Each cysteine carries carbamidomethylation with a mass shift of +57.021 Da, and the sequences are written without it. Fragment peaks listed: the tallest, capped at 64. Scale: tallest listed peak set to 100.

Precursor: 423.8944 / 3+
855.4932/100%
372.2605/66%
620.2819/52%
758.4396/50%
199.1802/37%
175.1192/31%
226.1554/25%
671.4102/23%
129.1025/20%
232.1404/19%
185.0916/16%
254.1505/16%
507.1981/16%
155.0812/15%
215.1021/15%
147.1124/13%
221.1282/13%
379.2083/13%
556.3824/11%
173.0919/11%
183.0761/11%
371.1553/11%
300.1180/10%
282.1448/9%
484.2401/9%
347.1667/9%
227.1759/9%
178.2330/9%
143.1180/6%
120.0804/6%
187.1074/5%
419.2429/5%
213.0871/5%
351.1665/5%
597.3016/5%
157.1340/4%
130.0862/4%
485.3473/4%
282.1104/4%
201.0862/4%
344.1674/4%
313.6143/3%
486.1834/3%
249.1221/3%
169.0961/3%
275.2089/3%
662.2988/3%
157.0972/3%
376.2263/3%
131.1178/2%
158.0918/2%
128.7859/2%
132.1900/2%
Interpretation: EAVDPSDALPKK
P(correct): 99%
Not ruled out: -
Monoisotopic mass: 1268.6612 Da
Mass error: +0.1 ppm
Matched intensity: 60%
Backbone bonds with an ion: 9 of 11
Observed mass: 1268.661 Da
What each peak is: 129.1025 y1-H2O; 130.0862 y1-NH3; 147.1124 y1; 157.0972 int PS-CO; 173.0919 a2; 183.0761 b2-H2O; 185.0916 int PS; 187.1074 int VD-CO; 201.0862 b2; 213.0871 int DP; 215.1021 int VD; 226.1554 int PK; 275.2089 y2; 282.1104 int DPS-H2O; 282.1448 b3-H2O; 300.1180 int DPS; 371.1553 int PSDA; 372.2605 y3; 419.2429 y8-H2O^2+; 484.2401 int PSDAL; 485.3473 y4; 556.3824 y5; 671.4102 y6; 758.4396 y7; 855.4932 y8

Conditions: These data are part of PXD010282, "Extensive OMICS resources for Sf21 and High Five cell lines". The study's record names Spodoptera frugiperda and Trichoplusia ni. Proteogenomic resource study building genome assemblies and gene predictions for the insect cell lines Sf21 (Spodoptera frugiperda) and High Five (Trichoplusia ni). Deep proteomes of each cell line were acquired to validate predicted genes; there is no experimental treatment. The sample: strain: High Five; material: cells; extract: tryptic peptides, high pH reversed-phase prefractionated; method: MaxQuant Andromeda peak list, HCD FTMS. The digesting enzyme was trypsin. Charge deconvolution was applied to those fragments whose charge was readable.